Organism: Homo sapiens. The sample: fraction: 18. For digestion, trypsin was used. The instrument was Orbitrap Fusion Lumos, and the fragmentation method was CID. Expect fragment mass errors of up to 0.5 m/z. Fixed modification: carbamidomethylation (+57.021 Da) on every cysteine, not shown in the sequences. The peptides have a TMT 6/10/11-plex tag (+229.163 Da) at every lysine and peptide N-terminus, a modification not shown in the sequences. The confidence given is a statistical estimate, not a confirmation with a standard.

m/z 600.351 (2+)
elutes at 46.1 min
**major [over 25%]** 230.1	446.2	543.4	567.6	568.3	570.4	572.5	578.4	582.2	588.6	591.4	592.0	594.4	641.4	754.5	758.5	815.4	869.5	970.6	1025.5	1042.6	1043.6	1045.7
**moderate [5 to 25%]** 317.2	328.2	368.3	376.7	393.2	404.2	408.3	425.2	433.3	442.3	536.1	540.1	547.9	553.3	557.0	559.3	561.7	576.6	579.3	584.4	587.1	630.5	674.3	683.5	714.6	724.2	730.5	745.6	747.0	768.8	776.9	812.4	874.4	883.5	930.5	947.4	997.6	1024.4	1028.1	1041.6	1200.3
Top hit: SELAQGPLR - confident, 99%
Formula: C49[13C]4H91N14[15N]O16 | Calculated mass: 1198.6873 Da | Explained intensity: 30% | Protein: PX domain-containing protein 1 (PXDC1, Q5TGL8) | Location: 76-84 | Protein's organism: Homo sapiens | Order not fixed by the main ion series: P7-L8
Identified fragments: 317.2 [b1], 442.3 [y4], 446.2 [b2], 553.3 [y5-NH3], 559.3 [b3], 570.4 [y5], 591.4 [parent-H2O²⁺], 630.5 [b4], 641.4 [y6], 754.5 [y7], 758.5 [b5], 815.4 [b6], 883.5 [y8], 1025.5 [b8]